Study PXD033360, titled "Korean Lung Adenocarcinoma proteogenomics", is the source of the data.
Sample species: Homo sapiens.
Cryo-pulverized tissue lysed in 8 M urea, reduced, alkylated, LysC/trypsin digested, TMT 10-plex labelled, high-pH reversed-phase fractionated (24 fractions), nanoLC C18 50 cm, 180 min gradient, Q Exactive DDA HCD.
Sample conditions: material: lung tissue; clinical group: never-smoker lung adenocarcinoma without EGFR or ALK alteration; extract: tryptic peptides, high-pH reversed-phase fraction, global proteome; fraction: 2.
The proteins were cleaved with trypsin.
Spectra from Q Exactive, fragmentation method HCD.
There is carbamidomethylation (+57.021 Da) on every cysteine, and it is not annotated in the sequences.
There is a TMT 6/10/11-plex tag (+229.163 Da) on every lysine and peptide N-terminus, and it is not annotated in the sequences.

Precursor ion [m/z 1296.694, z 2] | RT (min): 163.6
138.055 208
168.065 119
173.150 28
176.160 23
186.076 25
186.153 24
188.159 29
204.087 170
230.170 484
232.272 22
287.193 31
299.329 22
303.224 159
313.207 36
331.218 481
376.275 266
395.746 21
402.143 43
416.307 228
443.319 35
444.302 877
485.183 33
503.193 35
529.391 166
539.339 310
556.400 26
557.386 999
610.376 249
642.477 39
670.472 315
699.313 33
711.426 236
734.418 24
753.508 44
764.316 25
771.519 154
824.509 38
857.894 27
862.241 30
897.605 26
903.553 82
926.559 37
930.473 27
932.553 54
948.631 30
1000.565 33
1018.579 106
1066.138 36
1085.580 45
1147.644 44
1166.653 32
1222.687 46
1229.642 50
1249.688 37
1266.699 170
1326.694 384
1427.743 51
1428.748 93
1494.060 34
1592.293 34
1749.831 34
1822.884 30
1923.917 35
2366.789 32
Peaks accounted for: y1 +K (376.275); y2 +Y (539.339); y3 +A (610.376); y4 +T (711.426); y5 +L (824.509); y7 +CT (1085.580); y9 +GS (1229.642); y10 +P (1326.694); y11 +T (1427.743); b1 +T (331.218); b2 +I (444.302); b3 +I (557.386); b4 +I (670.472); b5 +T (771.519); b7 +CS (1018.579); b9 +FT (1266.699); b5-H2O (753.508); b7-H2O (1000.565); b8-H2O (1147.644); a1 (303.224); a2 (416.307); a3 (529.391); a4 (642.477); internal PGSC (402.143); internal PGSCT (503.193); cleaved tag (230.170)
Best hit: TIIITCSFTPGSCTLTAYK, 0.99
Modified residues: only the fixed ones
Elemental formula: C110[13C]8H192N24[15N]2O34S2
Calculated mass: 2591.3745 Da
Explained intensity: 78%
Species: Homo sapiens
Observed mass: 2591.373 Da
Residues the ladder does not order: C6-S7, G11-S12, C13-T14